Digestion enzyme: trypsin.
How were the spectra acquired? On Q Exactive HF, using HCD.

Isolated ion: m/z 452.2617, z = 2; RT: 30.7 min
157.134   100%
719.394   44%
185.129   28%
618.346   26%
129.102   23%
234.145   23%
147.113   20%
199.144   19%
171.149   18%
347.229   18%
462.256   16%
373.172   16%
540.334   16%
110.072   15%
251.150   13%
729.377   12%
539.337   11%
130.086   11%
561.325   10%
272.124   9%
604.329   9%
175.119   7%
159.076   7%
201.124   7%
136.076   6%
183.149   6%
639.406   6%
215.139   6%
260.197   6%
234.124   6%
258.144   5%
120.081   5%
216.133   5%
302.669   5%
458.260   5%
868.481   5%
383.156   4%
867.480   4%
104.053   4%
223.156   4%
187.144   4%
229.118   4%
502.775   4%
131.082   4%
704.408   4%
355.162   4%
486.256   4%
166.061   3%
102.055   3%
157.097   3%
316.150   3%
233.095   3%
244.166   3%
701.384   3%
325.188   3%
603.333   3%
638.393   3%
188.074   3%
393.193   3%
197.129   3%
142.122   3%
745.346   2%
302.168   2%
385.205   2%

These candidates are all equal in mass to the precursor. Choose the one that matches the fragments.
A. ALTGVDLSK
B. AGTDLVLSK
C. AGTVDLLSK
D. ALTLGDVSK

It is A, ALTGVDLSK.

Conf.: very high
Peak identities: 147.113: y1; 234.145: y2; 347.229: y3; 462.256: y4; 561.325: y5; 618.346: y6; 719.394: y7; 185.129: b2; 129.102: y1-H2O; 130.086: y1-NH3; 216.133: y2-H2O; 701.384: y7-H2O; 325.188: b4-H2O; 157.134: a2; 131.082: int. TG-CO; 157.097: int. GV; 159.076: int. TG; 187.144: int. LT-CO; 197.129: int. LT-H2O; 201.124: int. LS; 215.139: int. LT; 229.118: int. DL; 258.144: int. TGV; 272.124: int. GVD; 316.150: int. DLS; 373.172: int. TGVD; 385.205: int. GVDL